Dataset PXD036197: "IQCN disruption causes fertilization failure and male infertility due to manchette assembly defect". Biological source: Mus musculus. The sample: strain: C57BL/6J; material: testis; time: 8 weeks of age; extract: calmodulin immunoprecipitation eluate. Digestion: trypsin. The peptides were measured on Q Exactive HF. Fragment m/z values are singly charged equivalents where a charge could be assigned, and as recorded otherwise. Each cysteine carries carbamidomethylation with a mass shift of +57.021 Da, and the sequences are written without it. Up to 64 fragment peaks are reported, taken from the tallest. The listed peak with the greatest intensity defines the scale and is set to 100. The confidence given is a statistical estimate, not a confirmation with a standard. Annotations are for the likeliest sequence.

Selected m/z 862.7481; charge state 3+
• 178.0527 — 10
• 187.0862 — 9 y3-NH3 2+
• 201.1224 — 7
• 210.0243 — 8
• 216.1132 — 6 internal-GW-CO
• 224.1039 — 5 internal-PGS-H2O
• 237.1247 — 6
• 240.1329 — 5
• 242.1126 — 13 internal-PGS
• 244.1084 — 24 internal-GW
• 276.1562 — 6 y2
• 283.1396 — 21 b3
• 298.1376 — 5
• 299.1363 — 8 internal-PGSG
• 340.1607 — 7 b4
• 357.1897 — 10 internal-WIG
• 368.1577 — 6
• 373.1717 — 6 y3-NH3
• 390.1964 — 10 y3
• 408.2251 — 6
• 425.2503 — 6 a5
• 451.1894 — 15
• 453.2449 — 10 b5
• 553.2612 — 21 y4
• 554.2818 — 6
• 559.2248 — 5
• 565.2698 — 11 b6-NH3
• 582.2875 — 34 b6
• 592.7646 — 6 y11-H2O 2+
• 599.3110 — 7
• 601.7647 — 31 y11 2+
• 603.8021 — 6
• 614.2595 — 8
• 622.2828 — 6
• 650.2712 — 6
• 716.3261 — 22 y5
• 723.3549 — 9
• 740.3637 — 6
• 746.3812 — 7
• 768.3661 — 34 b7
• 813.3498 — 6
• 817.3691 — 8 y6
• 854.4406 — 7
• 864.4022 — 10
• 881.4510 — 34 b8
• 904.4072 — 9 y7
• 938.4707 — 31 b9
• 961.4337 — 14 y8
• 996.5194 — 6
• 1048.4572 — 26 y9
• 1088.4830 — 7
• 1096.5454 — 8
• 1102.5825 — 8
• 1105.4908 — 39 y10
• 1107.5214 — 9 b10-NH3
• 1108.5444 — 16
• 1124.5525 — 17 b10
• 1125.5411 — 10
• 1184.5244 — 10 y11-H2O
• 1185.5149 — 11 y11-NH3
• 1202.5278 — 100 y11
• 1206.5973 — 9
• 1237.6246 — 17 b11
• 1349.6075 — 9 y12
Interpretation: PGQGLEWIGWIFPGSGSTYYNEK
ID confidence: secure
Mods: none | Elemental formula: C122H168N28O35 | Calculated monoisotopic mass: 2585.2227 Da | Backbone bonds with an ion: 19 of 22 | Protein match: Immunoglobulin heavy variable 1-75 (Ighv1-75, A0A075B5Y2) | Residues: 60-82 | Protein's organism: Mus musculus | Order not fixed by the main ion series: P1-Q3, E22-K23